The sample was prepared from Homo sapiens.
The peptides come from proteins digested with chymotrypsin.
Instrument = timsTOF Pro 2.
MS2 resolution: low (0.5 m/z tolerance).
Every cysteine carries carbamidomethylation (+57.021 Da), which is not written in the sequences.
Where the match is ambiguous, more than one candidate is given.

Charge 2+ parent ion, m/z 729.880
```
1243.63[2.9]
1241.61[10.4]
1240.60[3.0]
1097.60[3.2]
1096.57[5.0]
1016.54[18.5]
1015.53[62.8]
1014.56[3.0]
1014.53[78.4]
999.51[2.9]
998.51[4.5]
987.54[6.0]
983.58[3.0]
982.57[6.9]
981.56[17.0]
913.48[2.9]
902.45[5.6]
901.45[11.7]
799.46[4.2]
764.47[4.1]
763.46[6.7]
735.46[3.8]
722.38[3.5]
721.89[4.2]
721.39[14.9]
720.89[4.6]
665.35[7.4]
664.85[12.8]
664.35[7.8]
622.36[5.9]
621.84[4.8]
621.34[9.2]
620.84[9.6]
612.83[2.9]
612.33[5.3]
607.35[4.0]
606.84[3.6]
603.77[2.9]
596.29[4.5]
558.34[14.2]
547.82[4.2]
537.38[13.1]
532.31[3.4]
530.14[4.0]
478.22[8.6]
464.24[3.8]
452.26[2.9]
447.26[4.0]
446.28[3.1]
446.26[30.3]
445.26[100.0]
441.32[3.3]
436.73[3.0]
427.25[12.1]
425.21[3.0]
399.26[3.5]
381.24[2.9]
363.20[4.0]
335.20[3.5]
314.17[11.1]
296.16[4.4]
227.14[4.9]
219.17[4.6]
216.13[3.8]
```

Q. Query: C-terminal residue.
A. Residue: leucine or isoleucine (L/I).

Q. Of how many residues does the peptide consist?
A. Residues: 13.

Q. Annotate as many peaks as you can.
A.
219.17 → y2
445.26 → y4
558.34 → y5
981.56 → y9
1096.57 → y10
1243.63 → y11
216.13 → b2
363.20 → b3
478.22 → b4
901.45 → b8
1014.53 → b9
1240.60 → b11
620.84 → b11^2
427.25 → y4-H2O
335.20 → a3
720.89 → p-H2O^2
446.26 → y4 M+1
902.45 → b8 M+1
982.57 → y9 M+1
1097.60 → y10 M+1

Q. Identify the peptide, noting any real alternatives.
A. TNFDPRGLLPESL
Confidence: secure
Other contenders: none

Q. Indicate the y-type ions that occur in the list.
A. y2, y4, y5, y9, y10 and y11.

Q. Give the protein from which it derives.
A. Carbonic anhydrase 2 (CA2, P00918), residues 176 to 188.

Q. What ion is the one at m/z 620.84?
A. The ion b11^2 accounts for m/z 620.84: the first 11 residues (TNFDPRGLLPE), charge 2+.

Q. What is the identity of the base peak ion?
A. Peak at m/z 445.26, assigned y4: the last 4 residues (PESL), charge 1+.